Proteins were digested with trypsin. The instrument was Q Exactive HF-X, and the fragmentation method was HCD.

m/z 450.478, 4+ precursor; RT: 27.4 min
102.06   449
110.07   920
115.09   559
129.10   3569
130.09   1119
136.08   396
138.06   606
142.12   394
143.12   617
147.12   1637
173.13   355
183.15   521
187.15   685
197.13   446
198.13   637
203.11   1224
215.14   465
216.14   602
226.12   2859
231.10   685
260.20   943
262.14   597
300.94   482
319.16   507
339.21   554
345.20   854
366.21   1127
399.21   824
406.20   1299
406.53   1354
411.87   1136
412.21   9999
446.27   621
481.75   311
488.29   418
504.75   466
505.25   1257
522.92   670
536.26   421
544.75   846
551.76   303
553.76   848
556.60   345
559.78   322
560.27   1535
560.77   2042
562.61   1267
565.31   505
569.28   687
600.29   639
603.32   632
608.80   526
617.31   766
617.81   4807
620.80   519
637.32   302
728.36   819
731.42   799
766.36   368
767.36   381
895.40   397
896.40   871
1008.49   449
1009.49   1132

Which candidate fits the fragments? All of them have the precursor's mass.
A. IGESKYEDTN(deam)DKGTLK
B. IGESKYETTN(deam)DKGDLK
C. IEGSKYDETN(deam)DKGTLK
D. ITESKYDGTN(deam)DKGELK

D, which is ITESKYDGTN(deam)DKGELK. The matched b and y ions number 3 for A, 5 for B, 3 for C and 9 for D.

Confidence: high
Assigned peaks: 102.06: imm. E; 129.10: y1-H2O; 130.09: y1-NH3; 136.08: imm. Y; 147.12: y1; 187.15: a2; 197.13: b2-H2O; 215.14: b2; 260.20: y2; 345.20: y6^2; 446.27: y4; 481.75: y9^2; 562.61: y15^3; 620.80: y11^2; 728.36: y13^2